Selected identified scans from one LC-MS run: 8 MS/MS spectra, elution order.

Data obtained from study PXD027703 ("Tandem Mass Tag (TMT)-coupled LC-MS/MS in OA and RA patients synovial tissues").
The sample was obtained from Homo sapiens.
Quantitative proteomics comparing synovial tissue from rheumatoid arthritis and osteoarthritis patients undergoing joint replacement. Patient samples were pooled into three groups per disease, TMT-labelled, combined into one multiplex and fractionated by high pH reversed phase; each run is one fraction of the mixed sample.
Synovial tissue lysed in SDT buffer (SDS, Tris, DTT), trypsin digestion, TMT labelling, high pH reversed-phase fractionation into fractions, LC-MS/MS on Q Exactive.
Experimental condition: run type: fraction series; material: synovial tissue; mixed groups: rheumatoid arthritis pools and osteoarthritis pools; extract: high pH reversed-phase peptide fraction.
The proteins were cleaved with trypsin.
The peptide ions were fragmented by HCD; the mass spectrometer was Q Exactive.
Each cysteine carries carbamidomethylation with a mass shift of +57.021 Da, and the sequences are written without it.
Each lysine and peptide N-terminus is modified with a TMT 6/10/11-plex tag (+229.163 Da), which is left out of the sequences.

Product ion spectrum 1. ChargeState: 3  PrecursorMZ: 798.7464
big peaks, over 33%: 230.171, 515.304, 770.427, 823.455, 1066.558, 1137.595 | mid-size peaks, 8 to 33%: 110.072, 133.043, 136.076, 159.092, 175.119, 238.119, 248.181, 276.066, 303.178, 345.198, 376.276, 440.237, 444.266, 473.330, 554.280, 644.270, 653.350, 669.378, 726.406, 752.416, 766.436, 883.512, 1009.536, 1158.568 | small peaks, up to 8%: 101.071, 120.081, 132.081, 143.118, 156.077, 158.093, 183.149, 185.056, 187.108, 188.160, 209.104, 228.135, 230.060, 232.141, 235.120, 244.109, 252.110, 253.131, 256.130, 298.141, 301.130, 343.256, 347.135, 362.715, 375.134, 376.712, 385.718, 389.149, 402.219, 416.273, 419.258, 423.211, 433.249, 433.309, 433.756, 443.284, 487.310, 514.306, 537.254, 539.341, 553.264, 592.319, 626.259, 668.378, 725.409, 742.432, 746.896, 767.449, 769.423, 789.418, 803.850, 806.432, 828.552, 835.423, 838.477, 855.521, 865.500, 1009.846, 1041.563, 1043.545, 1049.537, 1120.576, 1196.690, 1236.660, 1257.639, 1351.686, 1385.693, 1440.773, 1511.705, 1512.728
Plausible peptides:
  DVAPGTLCDVAGWGIVNHAGR | 99%
Ion assignments:
* 515.304 = b3
* 770.427 = b6
* 823.455 = y8
* 230.171 = cleaved tag
* 1066.558 = y10
* 1137.595 = y11
* 110.072 = H immonium
* 444.266 = b2
* 752.416 = b6-H2O
* 159.092 = W immonium
* 1158.568 = b9
* 883.512 = b7
* 653.350 = y6
* 669.378 = b5
* 644.270 = internal-PGTLCD
* 276.066 = internal-CD
* 554.280 = y5
* 1009.536 = y9
* 345.198 = b1
* 133.043 = C(cam) immonium
* 440.237 = y4
* 175.119 = y1
* 303.178 = y3
* 238.119 = internal-PGT-H2O
* 766.436 = y7
* 742.432 = a6
* 416.273 = a2
* 256.130 = internal-PGT
* 232.141 = y2
* 487.310 = a3
* 389.149 = internal-LCD
* 865.500 = b7-H2O
* 1236.660 = y12
* 1351.686 = y13
* 537.254 = y5-NH3
* 244.109 = internal-GW
* 1120.576 = y11-NH3
* 423.211 = y4-NH3
* 806.432 = y8-NH3
* 252.110 = internal-NH
* 375.134 = internal-CDV
* 228.135 = internal-VAG
* 1049.537 = y10-NH3
* 1043.545 = b8
* 1385.693 = b12
* 855.521 = a7
* 1257.639 = b10
* 301.130 = internal-GWG
* 158.093 = y1-NH3
* 209.104 = internal-HA

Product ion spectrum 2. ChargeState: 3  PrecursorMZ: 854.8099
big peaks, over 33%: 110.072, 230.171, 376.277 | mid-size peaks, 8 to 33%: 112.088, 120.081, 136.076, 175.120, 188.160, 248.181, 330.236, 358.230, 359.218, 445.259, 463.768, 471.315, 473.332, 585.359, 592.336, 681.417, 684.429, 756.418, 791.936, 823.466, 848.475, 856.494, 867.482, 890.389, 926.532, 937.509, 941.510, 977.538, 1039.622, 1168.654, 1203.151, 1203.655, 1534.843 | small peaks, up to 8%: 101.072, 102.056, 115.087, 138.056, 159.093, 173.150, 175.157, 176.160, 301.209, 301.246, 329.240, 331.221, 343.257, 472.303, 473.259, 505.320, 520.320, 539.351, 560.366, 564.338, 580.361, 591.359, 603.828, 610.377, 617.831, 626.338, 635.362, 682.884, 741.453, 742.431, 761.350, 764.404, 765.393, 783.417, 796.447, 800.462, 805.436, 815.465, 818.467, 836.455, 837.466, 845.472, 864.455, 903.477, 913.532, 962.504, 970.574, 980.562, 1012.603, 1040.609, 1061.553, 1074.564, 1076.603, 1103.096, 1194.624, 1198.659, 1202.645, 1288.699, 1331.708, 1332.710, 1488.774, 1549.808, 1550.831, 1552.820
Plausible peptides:
  ELYERPPHLFAIADAAYK | 99%
Ion assignments:
* 230.171 = cleaved tag
* 376.277 = y1
* 110.072 = H immonium
* 112.088 = R-NH3 immonium
* 136.076 = Y immonium
* 681.417 = y4
* 120.081 = F immonium
* 941.510 = b14^2
* 867.482 = y6
* 791.936 = b11^2
* 756.418 = b10^2
* 359.218 = b1
* 848.475 = b12^2
* 445.259 = internal-PPHL
* 903.477 = b5-NH3
* 472.303 = b2
* 610.377 = y3
* 682.884 = b9^2
* 331.221 = a1
* 102.056 = E immonium
* 796.447 = y5
* 980.562 = y7
* 764.404 = b4
* 626.338 = b8^2
* 783.417 = b11-NH3^2
* 635.362 = b3
* 1198.659 = y9
* 617.831 = b8-NH3^2

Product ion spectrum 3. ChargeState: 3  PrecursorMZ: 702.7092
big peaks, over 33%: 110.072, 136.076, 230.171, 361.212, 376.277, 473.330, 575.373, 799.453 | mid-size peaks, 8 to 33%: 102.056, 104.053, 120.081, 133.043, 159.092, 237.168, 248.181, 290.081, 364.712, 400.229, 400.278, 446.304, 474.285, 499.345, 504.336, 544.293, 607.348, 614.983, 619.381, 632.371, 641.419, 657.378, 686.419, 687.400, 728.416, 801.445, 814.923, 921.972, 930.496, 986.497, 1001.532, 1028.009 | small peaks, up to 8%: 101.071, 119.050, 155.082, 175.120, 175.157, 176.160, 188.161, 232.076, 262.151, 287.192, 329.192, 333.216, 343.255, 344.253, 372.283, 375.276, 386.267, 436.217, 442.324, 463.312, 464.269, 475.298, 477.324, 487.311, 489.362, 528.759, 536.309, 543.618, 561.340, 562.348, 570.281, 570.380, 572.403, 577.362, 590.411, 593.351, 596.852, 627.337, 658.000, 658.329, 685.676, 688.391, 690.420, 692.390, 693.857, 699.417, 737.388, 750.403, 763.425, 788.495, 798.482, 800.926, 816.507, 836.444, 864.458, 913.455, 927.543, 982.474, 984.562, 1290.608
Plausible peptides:
  GQELAAMACELQAQK | 99%
Ion assignments:
* 376.277 = y1
* 230.171 = cleaved tag
* 799.453 = b6
* 575.373 = y3
* 728.416 = b5
* 504.336 = y2
* 544.293 = b3
* 930.496 = b7
* 104.053 = M immonium
* 657.378 = b4
* 1001.532 = b8
* 133.043 = C(cam) immonium
* 102.056 = E immonium
* 101.071 = Q immonium
* 487.311 = y2-NH3
* 1290.608 = b10
* 927.543 = y6-H2O
* 287.192 = b1

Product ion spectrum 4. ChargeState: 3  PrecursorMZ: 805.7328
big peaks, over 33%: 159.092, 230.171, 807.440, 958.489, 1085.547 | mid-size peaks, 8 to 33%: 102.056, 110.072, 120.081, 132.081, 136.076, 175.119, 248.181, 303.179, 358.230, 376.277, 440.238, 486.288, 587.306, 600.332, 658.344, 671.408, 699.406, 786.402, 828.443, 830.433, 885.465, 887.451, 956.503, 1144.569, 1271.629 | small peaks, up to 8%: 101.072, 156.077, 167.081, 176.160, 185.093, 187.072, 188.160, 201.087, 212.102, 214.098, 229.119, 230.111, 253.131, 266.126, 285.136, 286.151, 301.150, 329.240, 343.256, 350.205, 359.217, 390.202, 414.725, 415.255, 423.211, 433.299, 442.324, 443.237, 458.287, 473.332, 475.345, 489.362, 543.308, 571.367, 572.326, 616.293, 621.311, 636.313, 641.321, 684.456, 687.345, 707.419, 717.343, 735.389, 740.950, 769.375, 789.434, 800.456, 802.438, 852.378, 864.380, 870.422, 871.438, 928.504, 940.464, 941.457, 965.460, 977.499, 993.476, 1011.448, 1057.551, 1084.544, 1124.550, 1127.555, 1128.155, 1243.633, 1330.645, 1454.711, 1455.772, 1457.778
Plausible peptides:
  QGAGGVEGAEWWATQAFHQR | 99%
Ion assignments:
* 159.092 = W immonium
* 230.171 = cleaved tag
* 1085.547 = b10
* 958.489 = y8
* 600.332 = b5
* 120.081 = F immonium
* 110.072 = H immonium
* 887.451 = y7
* 699.406 = b6
* 1144.569 = y9
* 828.443 = b7
* 885.465 = b8
* 658.344 = y5
* 956.503 = b9
* 175.119 = y1
* 102.056 = E immonium
* 786.402 = y6
* 587.306 = y4
* 671.408 = a6
* 358.230 = b1
* 440.238 = y3
* 303.179 = y2
* 486.288 = b3
* 1271.629 = b11
* 1057.551 = a10
* 543.308 = b4
* 101.072 = Q immonium
* 928.504 = a9
* 1330.645 = y10
* 423.211 = y3-NH3
* 1243.633 = a11
* 941.457 = y8-NH3
* 769.375 = y6-NH3
* 870.422 = y7-NH3
* 415.255 = b2
* 286.151 = y2-NH3
* 285.136 = internal-FH
* 965.460 = y17^2
* 266.126 = internal-HQ
* 187.072 = internal-EG
* 229.119 = internal-VE
* 201.087 = internal-AE
* 641.321 = y5-NH3
* 301.150 = internal-ATQ

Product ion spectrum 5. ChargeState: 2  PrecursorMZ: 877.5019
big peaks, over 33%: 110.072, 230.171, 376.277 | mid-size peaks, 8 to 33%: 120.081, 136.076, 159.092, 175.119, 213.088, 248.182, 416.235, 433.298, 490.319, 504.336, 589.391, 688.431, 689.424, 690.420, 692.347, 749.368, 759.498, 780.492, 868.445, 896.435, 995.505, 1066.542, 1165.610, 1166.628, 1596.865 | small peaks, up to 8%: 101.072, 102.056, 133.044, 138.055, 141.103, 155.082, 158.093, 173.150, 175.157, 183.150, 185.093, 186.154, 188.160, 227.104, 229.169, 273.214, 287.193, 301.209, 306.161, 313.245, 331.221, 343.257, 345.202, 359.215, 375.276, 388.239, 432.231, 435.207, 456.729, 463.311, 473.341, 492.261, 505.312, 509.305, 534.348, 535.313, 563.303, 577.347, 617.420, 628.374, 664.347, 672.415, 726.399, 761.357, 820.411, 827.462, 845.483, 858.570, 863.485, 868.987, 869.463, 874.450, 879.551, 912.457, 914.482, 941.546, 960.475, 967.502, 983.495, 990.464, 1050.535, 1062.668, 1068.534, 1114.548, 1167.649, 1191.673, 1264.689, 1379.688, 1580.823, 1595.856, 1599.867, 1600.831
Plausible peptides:
  GEFEGFVAVVNK | 99%
Ion assignments:
* 230.171 = cleaved tag
* 376.277 = y1
* 120.081 = F immonium
* 1066.542 = b8
* 490.319 = y2
* 896.435 = b6
* 995.505 = b7
* 416.235 = b2
* 749.368 = b5
* 1165.610 = b9
* 589.391 = y3
* 692.347 = b4
* 868.445 = a6
* 759.498 = y5
* 388.239 = a2
* 563.303 = b3
* 664.347 = a4
* 1264.689 = b10
* 858.570 = y6
* 287.193 = b1
* 535.313 = a3
* 868.987 = precursor-NH3^2
* 102.056 = E immonium

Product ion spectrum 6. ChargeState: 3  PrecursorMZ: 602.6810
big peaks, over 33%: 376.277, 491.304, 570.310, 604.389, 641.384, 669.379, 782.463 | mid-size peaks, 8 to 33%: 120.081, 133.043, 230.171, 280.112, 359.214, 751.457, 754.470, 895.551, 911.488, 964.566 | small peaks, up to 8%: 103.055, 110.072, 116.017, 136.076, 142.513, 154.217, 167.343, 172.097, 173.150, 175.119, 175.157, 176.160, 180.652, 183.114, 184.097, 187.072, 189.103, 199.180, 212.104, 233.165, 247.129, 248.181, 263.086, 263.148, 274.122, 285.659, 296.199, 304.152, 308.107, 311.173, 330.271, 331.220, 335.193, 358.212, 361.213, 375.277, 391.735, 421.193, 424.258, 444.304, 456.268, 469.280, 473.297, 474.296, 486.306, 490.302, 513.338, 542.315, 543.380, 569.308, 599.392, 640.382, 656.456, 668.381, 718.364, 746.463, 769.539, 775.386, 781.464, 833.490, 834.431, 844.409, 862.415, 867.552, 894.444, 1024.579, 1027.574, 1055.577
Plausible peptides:
  EPNVLICFIDK | 99%
Ion assignments:
* 669.379 = b4
* 782.463 = b5
* 570.310 = b3
* 376.277 = y1
* 491.304 = y2
* 604.389 = y3
* 641.384 = a4
* 120.081 = F immonium
* 230.171 = cleaved tag
* 359.214 = b1
* 751.457 = y4
* 911.488 = y5
* 280.112 = internal-CF-CO
* 895.551 = b6
* 133.043 = C(cam) immonium
* 754.470 = a5
* 308.107 = internal-CF
* 1024.579 = y6
* 1055.577 = b7
* 331.220 = a1
* 542.315 = a3
* 456.268 = b2
* 311.173 = internal-PNV
* 212.104 = internal-PN
* 274.122 = internal-IC
* 867.552 = a6
* 421.193 = internal-ICF
* 424.258 = internal-PNVL
* 473.297 = y2-H2O

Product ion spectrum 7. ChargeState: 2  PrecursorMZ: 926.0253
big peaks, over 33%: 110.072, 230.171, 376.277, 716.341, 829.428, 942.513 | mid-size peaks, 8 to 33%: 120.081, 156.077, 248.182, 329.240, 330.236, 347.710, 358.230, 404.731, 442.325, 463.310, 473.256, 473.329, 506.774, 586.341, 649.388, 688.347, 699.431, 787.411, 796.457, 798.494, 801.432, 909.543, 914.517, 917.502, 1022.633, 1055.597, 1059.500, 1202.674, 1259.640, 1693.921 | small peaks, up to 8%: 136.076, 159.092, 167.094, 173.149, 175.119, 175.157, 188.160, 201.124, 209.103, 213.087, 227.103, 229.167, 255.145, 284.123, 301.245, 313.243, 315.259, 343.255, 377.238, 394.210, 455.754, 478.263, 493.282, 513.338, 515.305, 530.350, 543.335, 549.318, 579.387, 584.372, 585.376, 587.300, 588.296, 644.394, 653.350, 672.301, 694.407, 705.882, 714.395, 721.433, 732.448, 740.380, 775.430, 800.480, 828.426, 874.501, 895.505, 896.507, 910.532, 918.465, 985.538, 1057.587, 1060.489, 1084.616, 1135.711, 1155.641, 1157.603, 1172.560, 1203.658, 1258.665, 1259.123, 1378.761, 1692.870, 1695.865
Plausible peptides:
  QDNEILIFWSK | 99%
Ion assignments:
* 230.171 = cleaved tag
* 376.277 = y1
* 716.341 = b4
* 942.513 = b6
* 829.428 = b5
* 473.256 = b2
* 796.457 = y4
* 1055.597 = b7
* 463.310 = y2
* 120.081 = F immonium
* 649.388 = y3
* 358.230 = b1
* 688.347 = a4
* 909.543 = y5
* 801.432 = a5
* 1022.633 = y6
* 1202.674 = b8
* 914.517 = a6
* 330.236 = a1
* 587.300 = b3
* 159.092 = W immonium
* 1135.711 = y7

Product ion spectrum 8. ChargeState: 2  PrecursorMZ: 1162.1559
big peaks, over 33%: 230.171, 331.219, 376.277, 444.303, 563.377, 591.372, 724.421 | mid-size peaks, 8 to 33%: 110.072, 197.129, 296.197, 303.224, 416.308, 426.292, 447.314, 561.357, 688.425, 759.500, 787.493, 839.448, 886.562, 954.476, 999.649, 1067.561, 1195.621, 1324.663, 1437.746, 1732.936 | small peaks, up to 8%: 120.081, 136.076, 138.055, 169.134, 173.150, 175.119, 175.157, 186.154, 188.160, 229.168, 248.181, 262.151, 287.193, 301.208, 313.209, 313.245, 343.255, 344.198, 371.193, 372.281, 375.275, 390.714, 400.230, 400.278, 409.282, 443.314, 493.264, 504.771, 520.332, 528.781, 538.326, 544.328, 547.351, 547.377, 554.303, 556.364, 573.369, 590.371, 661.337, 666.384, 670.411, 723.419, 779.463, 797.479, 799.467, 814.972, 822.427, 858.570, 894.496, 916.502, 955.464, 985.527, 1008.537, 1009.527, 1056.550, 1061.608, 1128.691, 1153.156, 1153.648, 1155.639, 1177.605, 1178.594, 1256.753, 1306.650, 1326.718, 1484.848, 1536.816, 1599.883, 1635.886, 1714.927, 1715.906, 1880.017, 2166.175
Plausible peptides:
  TLFPVVLEQLDDYNAK | 99%
Ion assignments:
* 591.372 = b3
* 444.303 = b2
* 230.171 = cleaved tag
* 331.219 = b1
* 724.421 = y4
* 376.277 = y1
* 563.377 = a3
* 787.493 = b5
* 839.448 = y5
* 886.562 = b6
* 1732.936 = y13
* 447.314 = y2
* 416.308 = a2
* 561.357 = y3
* 954.476 = y6
* 1437.746 = y10
* 303.224 = a1
* 1067.561 = y7
* 1324.663 = y9
* 296.197 = internal-PVV
* 197.129 = internal-PV
* 999.649 = b7
* 1195.621 = y8
* 426.292 = b2-H2O
* 759.500 = a5
* 688.425 = b4
* 1536.816 = y11
* 1128.691 = b8
* 169.134 = internal-PV-CO
* 1153.648 = precursor-NH3^2
* 666.384 = internal-PVVLEQ
* 1178.594 = y8-NH3
* 858.570 = a6
* 538.326 = internal-PVVLE
* 1880.017 = y14
* 1256.753 = b9
* 1599.883 = b12
* 136.076 = Y immonium
* 1715.906 = y13-NH3
* 409.282 = internal-PVVL
* 670.411 = b4-H2O
* 1484.848 = b11
* 371.193 = internal-LEQ
* 120.081 = F immonium
* 1306.650 = y9-H2O
* 544.328 = y3-NH3
* 1153.156 = precursor-H2O^2
* 344.198 = internal-FPV
* 1177.605 = y8-H2O
* 1635.886 = y12
* 822.427 = y5-NH3
* 1714.927 = y13-H2O